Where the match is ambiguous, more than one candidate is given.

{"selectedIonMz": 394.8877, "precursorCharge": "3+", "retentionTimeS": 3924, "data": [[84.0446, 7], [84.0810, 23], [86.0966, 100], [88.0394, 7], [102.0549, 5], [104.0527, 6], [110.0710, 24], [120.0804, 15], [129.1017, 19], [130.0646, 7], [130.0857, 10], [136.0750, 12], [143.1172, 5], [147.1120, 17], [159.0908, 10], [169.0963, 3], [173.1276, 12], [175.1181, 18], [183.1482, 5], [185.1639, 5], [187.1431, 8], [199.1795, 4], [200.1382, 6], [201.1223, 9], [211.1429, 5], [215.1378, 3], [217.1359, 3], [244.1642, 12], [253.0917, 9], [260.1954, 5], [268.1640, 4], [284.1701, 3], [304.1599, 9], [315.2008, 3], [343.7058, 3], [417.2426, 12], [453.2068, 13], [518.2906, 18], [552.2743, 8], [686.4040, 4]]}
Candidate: SIHDVLTLER
Match confidence: 0.99
Alternatives: n/a
Modified residues: none; Formula: C51H87N15O17; Theoretical neutral mass: 1181.6404 Da; Precursor error: +0.7 ppm; Explained intensity: 58%; Bonds covered: 7 of 9; Protein match: Oxysterol-binding protein (LOC115575913, A0A671TXE6); Residues: 390-399; Protein's organism: Sparus aurata; Neutral mass: 1181.641 Da
Peak labels:
y1 175.1181
y2 304.1599
y3 417.2426
y4 518.2906
b2 201.1223
b4 453.2068
b5 552.2743
a2 173.1276
int(LT-CO) 187.1431
int(LT) 215.1378
int(HD) 253.0917
Imm-E-H2O 84.0446
Imm-L/I 86.0966
Imm-D 88.0394
Imm-E 102.0549
Imm-H 110.0710

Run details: This one is from Sparus aurata. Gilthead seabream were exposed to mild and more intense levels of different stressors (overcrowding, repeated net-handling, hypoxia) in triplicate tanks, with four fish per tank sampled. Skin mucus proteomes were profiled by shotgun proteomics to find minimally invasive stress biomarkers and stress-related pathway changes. Recorded for this sample: material: skin mucus; treatment: hypoxia. Peptides were generated by digestion with trypsin. Instrument for these spectra: Q Exactive.